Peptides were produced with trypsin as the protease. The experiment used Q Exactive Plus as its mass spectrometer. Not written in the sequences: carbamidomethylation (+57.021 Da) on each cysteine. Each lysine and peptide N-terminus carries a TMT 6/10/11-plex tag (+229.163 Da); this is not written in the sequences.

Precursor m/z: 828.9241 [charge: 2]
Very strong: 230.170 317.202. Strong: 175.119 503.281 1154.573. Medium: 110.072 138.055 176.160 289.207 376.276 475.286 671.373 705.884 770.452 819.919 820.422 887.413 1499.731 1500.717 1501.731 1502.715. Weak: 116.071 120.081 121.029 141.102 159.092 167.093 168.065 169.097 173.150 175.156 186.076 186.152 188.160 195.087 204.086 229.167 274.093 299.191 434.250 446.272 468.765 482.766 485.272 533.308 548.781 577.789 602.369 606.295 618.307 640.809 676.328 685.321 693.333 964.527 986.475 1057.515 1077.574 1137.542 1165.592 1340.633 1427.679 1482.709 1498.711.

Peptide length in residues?
13 residues in total.

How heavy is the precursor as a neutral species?
1655.834 Da, i.e. (m/z − 1.00728) × 2.

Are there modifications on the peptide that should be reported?
Negative.

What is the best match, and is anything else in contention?
SWPAVGHCSSALR
Conf.: confident, 99%
Runners-up: none in contention

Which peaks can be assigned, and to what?
110.072 (immonium H); 141.102 (internal-PA-CO); 159.092 (immonium W); 167.093 (internal-GH-CO); 169.097 (internal-PA); 175.119 (y1); 195.087 (internal-GH); 230.170 (cleaved tag); 289.207 (a1); 317.202 (b1); 446.272 (y4); 475.286 (a2); 482.766 (b7++); 485.272 (b2-H2O); 503.281 (b2); 533.308 (y5); 577.789 (y11++); 606.295 (b9++); 640.809 (b10-H2O++); 671.373 (b4); 676.328 (b11-H2O++); 685.321 (b11++); 693.333 (y6); 770.452 (b5); 819.919 (precursor-H2O++); 820.422 (precursor-NH3++); 887.413 (y8); 964.527 (b7); 986.475 (y9); 1057.515 (y10); 1137.542 (y11-NH3); 1154.573 (y11); 1340.633 (y12); 1482.709 (b12)